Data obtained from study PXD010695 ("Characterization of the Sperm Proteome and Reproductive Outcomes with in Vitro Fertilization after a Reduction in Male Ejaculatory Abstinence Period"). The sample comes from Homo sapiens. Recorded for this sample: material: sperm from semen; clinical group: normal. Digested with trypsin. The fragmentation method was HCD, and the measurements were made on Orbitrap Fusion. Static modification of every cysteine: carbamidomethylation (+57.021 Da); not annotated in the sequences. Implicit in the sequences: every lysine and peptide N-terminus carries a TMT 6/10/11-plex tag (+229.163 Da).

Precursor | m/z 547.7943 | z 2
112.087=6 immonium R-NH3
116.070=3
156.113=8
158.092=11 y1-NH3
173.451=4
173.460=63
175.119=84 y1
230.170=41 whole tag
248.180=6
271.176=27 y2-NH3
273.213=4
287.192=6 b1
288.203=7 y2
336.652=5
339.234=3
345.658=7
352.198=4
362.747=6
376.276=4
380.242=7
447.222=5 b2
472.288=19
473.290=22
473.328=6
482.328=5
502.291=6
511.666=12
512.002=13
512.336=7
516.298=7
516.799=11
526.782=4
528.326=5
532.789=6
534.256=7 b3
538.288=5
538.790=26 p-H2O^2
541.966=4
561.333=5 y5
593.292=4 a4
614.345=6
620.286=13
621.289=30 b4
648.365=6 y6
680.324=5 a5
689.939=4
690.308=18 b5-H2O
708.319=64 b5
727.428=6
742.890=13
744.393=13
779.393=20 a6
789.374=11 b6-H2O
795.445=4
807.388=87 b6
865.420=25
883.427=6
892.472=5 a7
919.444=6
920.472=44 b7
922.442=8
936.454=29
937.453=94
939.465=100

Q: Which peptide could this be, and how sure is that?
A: GCSSSVLR
Est. probability: 0.99

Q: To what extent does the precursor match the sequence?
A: By calculation the m/z is 547.7949, which means an error of -1.1 ppm.

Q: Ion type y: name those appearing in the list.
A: y1, y2, y5 and y6.

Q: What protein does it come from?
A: Testis-specific H1 histone (H1-7, Q75WM6), residues 52 to 59.

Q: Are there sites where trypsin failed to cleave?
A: No missed cleavages.